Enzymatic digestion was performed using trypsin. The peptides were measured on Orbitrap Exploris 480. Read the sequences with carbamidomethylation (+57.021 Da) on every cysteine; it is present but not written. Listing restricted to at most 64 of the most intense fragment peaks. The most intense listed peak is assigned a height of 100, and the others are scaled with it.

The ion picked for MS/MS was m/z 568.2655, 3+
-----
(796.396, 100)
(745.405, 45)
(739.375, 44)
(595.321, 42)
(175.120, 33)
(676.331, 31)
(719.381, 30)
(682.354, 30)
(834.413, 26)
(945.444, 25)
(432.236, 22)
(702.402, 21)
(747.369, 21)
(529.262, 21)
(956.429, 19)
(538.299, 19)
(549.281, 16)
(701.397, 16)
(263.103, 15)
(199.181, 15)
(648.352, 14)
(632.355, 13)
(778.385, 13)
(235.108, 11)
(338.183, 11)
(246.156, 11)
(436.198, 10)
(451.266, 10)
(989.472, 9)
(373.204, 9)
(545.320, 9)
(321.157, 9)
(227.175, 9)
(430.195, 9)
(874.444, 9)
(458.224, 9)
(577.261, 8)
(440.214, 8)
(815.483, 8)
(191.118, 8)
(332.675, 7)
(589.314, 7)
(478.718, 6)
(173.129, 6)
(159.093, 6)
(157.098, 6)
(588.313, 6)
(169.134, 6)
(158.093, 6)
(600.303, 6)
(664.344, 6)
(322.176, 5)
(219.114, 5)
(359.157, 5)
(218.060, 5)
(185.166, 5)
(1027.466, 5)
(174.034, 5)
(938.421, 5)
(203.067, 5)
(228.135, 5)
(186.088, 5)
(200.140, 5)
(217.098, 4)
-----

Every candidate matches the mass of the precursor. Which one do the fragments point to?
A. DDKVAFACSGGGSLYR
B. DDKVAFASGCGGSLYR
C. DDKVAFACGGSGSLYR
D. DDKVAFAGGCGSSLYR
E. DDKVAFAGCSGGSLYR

DDKVAFACGGSGSLYR (C). b and y ions matched: 14 for A, 14 for B, 16 for C, 13 for D and 14 for E.

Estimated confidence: 0.99
Ions assigned: 796.396 -> y8+, 739.375 -> y7+, 595.321 -> y5+, 175.120 -> y1+, 676.331 -> b6+, 682.354 -> y6+, 747.369 -> b7+, 529.262 -> b5+, 956.429 -> y9+, 538.299 -> y4+, 778.385 -> y8-H2O+, 338.183 -> y2+, 451.266 -> y3+, 321.157 -> y2-NH3+, 458.224 -> b4+, 440.214 -> b4-H2O+, 191.118 -> AF-CO internal, 332.675 -> y6-H2O++, 478.718 -> y9++, 158.093 -> y1-NH3+, 664.344 -> y6-H2O+, 219.114 -> AF internal, 359.157 -> b3+, 218.060 -> CG internal, 1027.466 -> y10+, 938.421 -> y9-H2O+, 203.067 -> a2+